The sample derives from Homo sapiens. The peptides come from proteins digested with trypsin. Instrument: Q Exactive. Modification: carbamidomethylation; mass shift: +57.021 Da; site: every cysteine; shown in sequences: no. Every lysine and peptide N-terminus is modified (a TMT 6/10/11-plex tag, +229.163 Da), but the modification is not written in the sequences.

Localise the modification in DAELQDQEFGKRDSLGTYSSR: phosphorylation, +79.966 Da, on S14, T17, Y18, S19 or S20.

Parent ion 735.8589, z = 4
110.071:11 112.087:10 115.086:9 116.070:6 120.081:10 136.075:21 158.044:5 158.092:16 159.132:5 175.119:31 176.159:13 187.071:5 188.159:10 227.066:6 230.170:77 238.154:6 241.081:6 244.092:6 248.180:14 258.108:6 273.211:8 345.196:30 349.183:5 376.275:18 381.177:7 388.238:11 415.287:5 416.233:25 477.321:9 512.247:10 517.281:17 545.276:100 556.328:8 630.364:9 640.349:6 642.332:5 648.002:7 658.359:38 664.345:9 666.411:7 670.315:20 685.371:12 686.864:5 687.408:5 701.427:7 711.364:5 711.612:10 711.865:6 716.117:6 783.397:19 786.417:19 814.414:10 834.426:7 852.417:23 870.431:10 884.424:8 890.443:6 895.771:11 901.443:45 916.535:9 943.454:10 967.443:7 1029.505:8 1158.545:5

The site turns out to be S14: DAELQDQEFGKRDS[+79.9663]LGTYSSR. The evidence from y6 at 670.315 and y7 at 783.397 fits S14 and not T17. The site that agrees with y4 at 512.247, y6 at 670.315 and y7 at 783.397 is S14 and not Y18. On the basis of y4 at 512.247, y6 at 670.315 and y7 at 783.397, the site that fits is S14, not S19.

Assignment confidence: 0.99
Peak identities: Imm-R-NH3 at 112.087 | Imm-F at 120.081 | Imm-Y at 136.075 | y1-NH3 at 158.092 | y1 at 175.119 | tag ion at 230.170 | int. QD at 244.092 | int. QE at 258.108 | b1 at 345.196 | y3 at 349.183 | a2 at 388.238 | int. GK at 415.287 | b2 at 416.233 | y4 at 512.247 | a3 at 517.281 | b3 at 545.276 | a4 at 630.364 | b4-H2O at 640.349 | b4 at 658.359 | b13+++ at 664.345 | y6 at 670.315 | precursor-H3PO4++++ at 711.364 | precursor-H3PO4++++ isotope at 711.612 | precursor-H3PO4++++ 2nd isotope at 711.865 | y7 at 783.397 | b5 at 786.417 | y8-H3PO4 at 852.417 | b6-NH3 at 884.424 | b6 at 901.443 | y9-H3PO4 at 967.443 | b7 at 1029.505 | b8 at 1158.545